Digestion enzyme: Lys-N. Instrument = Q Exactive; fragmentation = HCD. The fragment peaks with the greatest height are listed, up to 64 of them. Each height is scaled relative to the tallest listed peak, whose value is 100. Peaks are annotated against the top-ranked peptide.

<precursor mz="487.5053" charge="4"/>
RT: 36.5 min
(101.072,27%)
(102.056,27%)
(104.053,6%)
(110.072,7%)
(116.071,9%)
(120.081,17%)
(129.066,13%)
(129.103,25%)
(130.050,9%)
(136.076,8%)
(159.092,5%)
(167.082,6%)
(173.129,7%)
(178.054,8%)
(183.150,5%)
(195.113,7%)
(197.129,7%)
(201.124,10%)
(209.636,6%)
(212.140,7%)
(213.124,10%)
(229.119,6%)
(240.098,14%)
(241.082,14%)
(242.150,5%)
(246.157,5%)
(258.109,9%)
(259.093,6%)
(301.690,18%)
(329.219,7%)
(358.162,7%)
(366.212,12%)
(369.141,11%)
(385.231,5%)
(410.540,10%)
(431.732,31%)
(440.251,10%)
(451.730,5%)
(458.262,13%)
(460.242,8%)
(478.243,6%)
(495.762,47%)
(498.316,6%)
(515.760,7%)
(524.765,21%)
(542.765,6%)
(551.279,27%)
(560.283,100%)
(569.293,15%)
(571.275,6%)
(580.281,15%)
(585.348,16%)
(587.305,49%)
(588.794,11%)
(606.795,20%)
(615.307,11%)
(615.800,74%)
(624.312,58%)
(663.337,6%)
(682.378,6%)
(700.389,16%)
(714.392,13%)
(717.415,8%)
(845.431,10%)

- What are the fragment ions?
  y2 +RA = 246.16, y5(2+) +SLR = 301.69, y6(2+) +E = 366.21, y7(2+) +M = 431.73, y8(2+) +Q = 495.76, y9(2+) +E = 560.28, y10(2+) +Q = 624.31, b3 +KTV = 329.22, b4 +E = 458.26, b5 +E = 587.31, b6 +L = 700.39, y3-NH3 = 385.23, y4-NH3 = 498.32, y5-NH3 = 585.35, y6-NH3 = 714.39, y7-NH3 = 845.43, y9-H2O(2+) = 551.28, y10-H2O(2+) = 615.31, y10-NH3(2+) = 615.80, b2-H2O = 212.14, b2-NH3 = 213.12, b4-H2O = 440.25, b5-H2O = 569.29, b6-H2O = 682.38, internal TV-CO = 173.13, internal TV = 201.12, internal VE = 229.12, internal QE-H2O = 240.10, internal EE-H2O = 241.08, internal LQ = 242.15, internal QE = 258.11, internal EE = 259.09, internal VEE = 358.16, imm. Q = 101.07, imm. E = 102.06, imm. M = 104.05

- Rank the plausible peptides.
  {"KTVEELQEQMESLRRA": "very high"}

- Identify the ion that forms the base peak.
  m/z 560.283 is identified as y9(2+), representing the last 9 residues (EQMESLRRA), charge 2+.

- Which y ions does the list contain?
  y2, y5, y6, y7, y8, y9 and y10.

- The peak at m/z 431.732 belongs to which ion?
  What appears at m/z 431.732 is y7(2+), namely the last 7 residues (MESLRRA), charge 2+.